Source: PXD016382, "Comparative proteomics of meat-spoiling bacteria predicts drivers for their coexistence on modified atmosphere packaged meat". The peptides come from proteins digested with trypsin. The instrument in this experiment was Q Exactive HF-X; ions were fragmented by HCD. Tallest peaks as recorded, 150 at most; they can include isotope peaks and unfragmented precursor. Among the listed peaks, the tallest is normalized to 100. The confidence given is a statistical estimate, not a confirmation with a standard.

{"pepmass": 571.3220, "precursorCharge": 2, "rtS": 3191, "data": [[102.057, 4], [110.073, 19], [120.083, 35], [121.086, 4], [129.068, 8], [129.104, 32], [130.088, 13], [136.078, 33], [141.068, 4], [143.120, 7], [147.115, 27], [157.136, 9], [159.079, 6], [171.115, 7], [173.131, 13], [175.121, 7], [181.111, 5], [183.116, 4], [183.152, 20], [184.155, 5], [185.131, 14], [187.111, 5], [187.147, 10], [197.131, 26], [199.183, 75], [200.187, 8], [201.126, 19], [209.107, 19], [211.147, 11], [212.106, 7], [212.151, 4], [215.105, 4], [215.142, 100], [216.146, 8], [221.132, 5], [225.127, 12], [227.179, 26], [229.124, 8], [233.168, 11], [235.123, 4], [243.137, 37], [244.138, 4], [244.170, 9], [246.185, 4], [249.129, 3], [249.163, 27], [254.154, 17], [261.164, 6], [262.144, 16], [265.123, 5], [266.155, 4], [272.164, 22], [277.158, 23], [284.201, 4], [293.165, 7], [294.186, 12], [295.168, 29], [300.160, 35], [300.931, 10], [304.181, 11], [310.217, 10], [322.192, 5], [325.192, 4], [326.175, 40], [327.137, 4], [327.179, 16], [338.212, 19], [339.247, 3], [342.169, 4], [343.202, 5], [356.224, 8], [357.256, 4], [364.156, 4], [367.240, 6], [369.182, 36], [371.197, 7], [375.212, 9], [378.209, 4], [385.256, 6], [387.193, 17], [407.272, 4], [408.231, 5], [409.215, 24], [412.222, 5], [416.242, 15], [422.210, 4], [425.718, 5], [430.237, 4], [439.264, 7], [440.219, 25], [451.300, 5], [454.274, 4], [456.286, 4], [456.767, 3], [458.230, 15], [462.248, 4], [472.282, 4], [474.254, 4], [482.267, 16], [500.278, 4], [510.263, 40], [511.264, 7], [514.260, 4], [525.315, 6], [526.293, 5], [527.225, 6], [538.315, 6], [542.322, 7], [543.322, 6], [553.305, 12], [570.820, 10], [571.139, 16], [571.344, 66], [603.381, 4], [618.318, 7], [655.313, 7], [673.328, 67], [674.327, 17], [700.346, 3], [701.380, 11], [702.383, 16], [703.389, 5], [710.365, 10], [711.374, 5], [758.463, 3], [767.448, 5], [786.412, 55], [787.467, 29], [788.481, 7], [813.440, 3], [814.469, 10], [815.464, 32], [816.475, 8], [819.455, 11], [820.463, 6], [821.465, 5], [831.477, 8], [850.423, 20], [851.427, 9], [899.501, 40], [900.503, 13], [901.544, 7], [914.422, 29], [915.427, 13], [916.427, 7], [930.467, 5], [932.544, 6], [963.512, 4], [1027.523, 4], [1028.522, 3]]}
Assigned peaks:
y1: 147.115
y2: 262.144
y3: 409.215
y4: 510.263
y5: 673.328
y6: 786.412
y7: 899.501
b2: 243.137
b3: 356.224
y1-H2O: 129.104
y1-NH3: 130.088
y5-H2O: 655.313
b2-H2O: 225.127
b3-H2O: 338.212
b4-H2O: 451.300
a1: 102.057
a2: 215.142
TFD internal: 364.156
LYT internal: 378.209
YTFD internal: 527.225
imm(F): 120.083
imm(Y): 136.078
imm(F)+i: 121.086
a2+i: 216.146
b2+i: 244.138
y4+i: 511.264
y5+i: 674.327
y7+i: 900.503
Proposed sequence: EIILYTFDK (confident)
Modified residues: none; Theoretical neutral mass: 1140.6067 Da; Error: +19.9 ppm; Bond coverage: 7 of 8; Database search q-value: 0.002